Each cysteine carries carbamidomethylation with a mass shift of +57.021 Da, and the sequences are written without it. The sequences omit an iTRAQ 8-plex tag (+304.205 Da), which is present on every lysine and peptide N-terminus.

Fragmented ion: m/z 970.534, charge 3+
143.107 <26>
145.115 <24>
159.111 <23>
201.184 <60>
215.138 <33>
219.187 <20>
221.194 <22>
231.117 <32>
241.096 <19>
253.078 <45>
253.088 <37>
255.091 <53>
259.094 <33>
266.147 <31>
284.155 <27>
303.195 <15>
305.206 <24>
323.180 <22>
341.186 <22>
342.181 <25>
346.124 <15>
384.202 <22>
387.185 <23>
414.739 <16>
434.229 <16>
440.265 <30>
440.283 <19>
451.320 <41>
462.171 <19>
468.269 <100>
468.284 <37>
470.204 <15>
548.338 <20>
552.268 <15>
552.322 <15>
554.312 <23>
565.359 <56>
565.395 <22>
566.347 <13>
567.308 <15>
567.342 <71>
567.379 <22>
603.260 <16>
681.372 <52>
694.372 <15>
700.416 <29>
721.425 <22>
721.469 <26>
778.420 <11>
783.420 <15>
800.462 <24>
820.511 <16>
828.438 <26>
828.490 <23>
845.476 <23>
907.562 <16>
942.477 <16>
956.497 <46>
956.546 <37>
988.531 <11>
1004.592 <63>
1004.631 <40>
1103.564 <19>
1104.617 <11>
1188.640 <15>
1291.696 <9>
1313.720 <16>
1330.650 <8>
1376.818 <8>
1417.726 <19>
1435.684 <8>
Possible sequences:
#1 YVNFQFTSGSLEEVPSVGVNK (confident)
Formula: C118[13C]14H205N31[15N]2O40
Calculated mass: 2908.5432 Da
Share of listed intensity explained: 35%
Bond coverage: 12 of 20
Source protein: Biliverdin reductase A (Blvra, P46844)
Location: 227-247
Stretches of unproven order: N3-F4, T7-S10, E12-V14, V17-V19
Marked peaks: 468.269 -> b1 | 567.342 -> b2 | 1004.592 -> y7 | 565.359 -> y2 | 681.372 -> y10++ | 956.497 -> b5 | 451.320 -> y1 | 266.147 -> int. VPS-H2O | 284.155 -> int. VPS | 828.438 -> b4 | 387.185 -> int. GSLE | 548.338 -> y2-NH3 | 1103.564 -> b6 | 1417.726 -> b10-H2O | 440.283 -> a1 | 907.562 -> y6 | 820.511 -> y5 | 1330.650 -> b9-H2O | 1435.684 -> b10

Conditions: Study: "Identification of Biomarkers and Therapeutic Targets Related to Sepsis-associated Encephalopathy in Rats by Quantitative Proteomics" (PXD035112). The sample was obtained from Rattus norvegicus. The study looks for brain proteins altered in sepsis-associated encephalopathy in a rat model. Rats got cecal ligation and puncture (CLP) or sham surgery, whole brains were taken 24 h later, and pooled brain lysates from both groups were compared by isobaric-labelled quantitative proteomics. Whole brains (3 pooled per tube) lysed in SDS buffer, reduced, alkylated, trypsin digested, iTRAQ 8-plex labelled, high-pH reversed-phase fractionated into 12 fractions, nano-LC C18 with data-dependent acquisition on a TripleTOF 5600. Sample conditions: strain: Sprague-Dawley; material: whole brain tissue; time: 24 h after surgery; mixed groups: cecal ligation and puncture sepsis and sham surgery. Protein cleavage by trypsin. The peptides were measured on TripleTOF 5600.